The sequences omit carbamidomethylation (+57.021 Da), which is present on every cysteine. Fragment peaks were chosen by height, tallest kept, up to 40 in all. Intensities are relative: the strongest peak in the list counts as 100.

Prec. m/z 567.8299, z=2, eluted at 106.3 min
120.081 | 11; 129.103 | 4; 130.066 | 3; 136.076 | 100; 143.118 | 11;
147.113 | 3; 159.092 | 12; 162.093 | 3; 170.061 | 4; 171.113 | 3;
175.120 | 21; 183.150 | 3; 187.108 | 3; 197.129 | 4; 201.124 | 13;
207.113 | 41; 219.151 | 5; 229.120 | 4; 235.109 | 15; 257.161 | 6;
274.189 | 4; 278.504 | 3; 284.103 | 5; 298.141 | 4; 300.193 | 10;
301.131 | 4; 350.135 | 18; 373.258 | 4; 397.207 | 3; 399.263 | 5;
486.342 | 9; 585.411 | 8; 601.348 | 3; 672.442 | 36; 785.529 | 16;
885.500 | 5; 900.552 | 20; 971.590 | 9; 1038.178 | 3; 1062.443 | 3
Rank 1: YADISVLVVR - near certain
Mods: none
Elemental formula: C52H87N13O15
Share of listed intensity explained: 78%
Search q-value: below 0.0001
Precursor neutral mass: 1133.645 Da
Peak assignments: 136.076 is imm(Y), 175.120 is y(1), 187.108 is internal SV, 201.124 is internal IS, 207.113 is a(2), 229.120 is internal DI, 235.109 is b(2), 257.161 is y(2)-NH3, 274.189 is y(2), 300.193 is internal ISV, 350.135 is b(3), 373.258 is y(3), 399.263 is internal SVLV, 486.342 is y(4), 585.411 is y(5), 672.442 is y(6), 785.529 is y(7), 900.552 is y(8), 971.590 is y(9)

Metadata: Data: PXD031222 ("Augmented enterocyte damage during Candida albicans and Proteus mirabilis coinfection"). Species listed for the study: Candida albicans and Proteus mirabilis HI4320. The sample: strain: HI4320; medium: KBM cell culture medium; treatment: none (unconditioned medium); time: 5 h. Protease used: trypsin. Spectra were acquired on Q Exactive HF.